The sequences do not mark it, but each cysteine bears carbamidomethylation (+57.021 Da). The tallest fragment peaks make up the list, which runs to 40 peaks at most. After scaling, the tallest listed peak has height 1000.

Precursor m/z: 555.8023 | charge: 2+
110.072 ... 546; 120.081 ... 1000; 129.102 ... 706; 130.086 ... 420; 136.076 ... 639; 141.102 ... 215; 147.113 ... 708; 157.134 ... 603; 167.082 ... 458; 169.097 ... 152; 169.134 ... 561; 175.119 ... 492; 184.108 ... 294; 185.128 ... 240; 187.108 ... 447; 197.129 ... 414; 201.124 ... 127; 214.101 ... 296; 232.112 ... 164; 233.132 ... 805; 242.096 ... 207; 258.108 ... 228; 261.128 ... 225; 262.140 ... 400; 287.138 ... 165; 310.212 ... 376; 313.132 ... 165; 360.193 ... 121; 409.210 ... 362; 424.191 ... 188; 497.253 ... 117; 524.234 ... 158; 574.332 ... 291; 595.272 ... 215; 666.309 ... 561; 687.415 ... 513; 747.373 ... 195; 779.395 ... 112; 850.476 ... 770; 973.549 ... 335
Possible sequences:
- M[Oxidation]LYLNTAIR [confident, 99%]
Error: -0.2 ppm | Observed mass: 1109.590 Da | Stretches of unproven order: M1-L2, N5-I8
Peak assignments: [(233.132, "a2"), (850.476, "y7"), (136.076, "imm(Y)"), (687.415, "y6"), (175.119, "y1"), (197.129, "b2-CH4SO"), (574.332, "y5"), (261.128, "b2"), (424.191, "b3"), (360.193, "b3-CH4SO")]

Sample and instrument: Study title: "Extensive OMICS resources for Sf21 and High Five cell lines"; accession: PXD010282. Species in the dataset: Spodoptera frugiperda and Trichoplusia ni. Sample details: strain: Sf21; material: cells; extract: tryptic peptides, high pH reversed-phase prefractionated; method: MaxQuant Andromeda peak list, HCD FTMS. The digesting enzyme was trypsin. These are deconvoluted peaks, so an ion of higher charge, the precursor included, can appear at its 1+ m/z.